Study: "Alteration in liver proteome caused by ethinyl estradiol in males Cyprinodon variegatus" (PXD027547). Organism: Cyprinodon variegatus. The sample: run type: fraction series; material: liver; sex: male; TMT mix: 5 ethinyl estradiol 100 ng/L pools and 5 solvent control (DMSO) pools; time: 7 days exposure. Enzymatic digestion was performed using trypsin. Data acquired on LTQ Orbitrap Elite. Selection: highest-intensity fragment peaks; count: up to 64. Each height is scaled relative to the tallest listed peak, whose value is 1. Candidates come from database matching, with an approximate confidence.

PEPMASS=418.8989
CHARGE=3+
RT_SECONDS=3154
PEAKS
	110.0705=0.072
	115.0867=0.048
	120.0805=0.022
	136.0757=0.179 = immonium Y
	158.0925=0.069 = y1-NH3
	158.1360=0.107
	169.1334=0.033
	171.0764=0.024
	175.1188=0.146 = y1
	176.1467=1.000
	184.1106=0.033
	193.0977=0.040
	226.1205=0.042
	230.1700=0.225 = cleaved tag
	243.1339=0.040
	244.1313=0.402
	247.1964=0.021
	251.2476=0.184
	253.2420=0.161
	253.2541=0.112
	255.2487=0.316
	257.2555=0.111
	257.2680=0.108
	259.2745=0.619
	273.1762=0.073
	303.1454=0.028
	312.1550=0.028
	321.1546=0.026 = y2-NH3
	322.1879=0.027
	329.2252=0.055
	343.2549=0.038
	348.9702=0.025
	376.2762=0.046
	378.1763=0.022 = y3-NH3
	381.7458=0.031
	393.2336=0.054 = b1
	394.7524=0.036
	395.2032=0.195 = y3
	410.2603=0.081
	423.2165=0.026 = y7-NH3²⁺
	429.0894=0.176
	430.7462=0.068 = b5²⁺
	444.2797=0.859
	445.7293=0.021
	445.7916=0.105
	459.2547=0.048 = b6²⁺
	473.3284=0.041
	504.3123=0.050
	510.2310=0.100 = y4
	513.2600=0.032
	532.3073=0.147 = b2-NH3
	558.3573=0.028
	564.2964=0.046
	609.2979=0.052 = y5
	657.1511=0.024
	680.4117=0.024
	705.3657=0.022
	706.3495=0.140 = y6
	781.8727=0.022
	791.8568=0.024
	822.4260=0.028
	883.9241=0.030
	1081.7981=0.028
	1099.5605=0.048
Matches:
  [+229.1629]-YRPVDGYR | 0.99
Mods: a TMT 6/10/11-plex tag on the N-terminus | Formula: C54[13C]4H88N15[15N]O15 | Monoisotopic mass: 1253.6720 Da | Explained intensity: 21% | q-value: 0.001